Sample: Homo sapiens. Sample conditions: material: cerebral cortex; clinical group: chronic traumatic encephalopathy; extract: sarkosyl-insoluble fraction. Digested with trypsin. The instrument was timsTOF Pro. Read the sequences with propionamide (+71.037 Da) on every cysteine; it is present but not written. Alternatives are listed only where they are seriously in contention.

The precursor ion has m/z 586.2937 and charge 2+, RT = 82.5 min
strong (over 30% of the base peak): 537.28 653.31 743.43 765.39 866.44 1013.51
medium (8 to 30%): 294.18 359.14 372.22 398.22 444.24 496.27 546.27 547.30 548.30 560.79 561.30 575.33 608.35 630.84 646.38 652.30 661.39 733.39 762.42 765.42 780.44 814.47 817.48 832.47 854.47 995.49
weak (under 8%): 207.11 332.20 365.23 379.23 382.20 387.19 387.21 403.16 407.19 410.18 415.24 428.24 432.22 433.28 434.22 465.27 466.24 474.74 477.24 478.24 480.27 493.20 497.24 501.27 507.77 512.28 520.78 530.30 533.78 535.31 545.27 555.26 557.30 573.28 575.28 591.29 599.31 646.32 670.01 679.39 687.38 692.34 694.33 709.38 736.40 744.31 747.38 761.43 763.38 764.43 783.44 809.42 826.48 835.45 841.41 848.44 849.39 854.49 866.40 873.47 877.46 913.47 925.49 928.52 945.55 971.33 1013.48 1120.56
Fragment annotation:
294.18 y2
480.27 y3
537.28 y4
652.30 y5
765.39 y6
866.44 y7
1013.51 y8
407.19 b4
747.38 y6-H2O
848.44 y7-H2O
995.49 y8-H2O
533.78 y9-H2O 2+
387.19 int(TLDG)
Hits:
1. SAFTLDGWFK | 99%
Chemical formula: C57H78N12O15
Monoisotopic mass: 1170.5710 Da
Error: +1.6 ppm
Explained intensity: 34%
Source protein: Malonate--CoA ligase ACSF3, mitochondrial (ACSF3, Q4G176)
Residues: 445-454
Stretches of unproven order: S1-A2, F9-K10